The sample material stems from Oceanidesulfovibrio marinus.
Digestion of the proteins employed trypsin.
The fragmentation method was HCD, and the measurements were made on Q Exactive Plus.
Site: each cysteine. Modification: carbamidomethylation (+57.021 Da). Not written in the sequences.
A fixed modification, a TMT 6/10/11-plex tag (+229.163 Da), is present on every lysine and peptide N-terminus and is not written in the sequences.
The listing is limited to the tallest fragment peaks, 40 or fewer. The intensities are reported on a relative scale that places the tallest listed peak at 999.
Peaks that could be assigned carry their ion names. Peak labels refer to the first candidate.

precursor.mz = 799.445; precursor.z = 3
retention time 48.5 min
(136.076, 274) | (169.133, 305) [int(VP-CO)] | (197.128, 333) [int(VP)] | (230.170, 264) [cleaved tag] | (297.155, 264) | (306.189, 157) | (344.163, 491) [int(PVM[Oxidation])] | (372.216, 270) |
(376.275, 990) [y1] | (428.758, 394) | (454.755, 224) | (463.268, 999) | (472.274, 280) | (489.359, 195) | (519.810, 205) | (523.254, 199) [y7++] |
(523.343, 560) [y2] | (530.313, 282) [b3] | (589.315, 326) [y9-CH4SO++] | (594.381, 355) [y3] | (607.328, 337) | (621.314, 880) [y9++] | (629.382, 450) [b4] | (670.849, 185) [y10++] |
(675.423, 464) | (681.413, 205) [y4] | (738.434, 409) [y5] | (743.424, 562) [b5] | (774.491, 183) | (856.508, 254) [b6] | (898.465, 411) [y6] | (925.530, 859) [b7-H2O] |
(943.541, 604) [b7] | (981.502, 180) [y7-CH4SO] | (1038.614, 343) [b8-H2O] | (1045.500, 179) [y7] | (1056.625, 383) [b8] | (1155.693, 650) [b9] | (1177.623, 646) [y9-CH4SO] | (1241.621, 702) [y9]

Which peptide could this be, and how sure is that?
QATVNLSIVPVM[Oxidation]CGSAFK (almost certain, 99%)

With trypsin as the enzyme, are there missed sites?
There are none.